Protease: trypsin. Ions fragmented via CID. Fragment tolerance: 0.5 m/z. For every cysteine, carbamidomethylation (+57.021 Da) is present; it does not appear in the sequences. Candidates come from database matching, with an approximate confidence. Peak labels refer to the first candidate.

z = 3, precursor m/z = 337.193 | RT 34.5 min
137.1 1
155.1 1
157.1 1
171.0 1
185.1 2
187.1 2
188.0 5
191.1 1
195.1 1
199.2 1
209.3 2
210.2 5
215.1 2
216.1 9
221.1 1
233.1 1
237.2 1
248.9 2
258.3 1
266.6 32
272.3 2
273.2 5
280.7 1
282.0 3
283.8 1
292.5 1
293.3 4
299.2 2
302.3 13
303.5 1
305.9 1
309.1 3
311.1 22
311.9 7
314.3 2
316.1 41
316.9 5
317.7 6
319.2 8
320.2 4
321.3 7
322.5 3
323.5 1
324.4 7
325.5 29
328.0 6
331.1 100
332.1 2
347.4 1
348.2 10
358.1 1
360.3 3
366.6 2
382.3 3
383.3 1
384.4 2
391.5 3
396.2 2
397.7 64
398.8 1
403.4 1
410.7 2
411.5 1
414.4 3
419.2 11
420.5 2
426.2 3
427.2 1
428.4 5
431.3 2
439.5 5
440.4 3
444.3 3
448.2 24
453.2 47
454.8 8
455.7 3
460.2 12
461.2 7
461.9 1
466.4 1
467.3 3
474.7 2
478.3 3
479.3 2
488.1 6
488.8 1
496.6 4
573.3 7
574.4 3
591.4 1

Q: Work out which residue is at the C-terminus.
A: Lysine (K)

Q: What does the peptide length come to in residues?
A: Its length is 9 residues.

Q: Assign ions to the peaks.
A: 216.1 -> b2+, 266.6 -> y5++, 348.2 -> y3+, 397.7 -> y7++, 419.2 -> y4+, 448.2 -> y8++, 460.2 -> b4-H2O+, 478.3 -> b4+

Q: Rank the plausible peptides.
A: {"NTFDIAGK[Label:13C(6)15N(2)]K[Label:13C(6)15N(2)]": "99%"}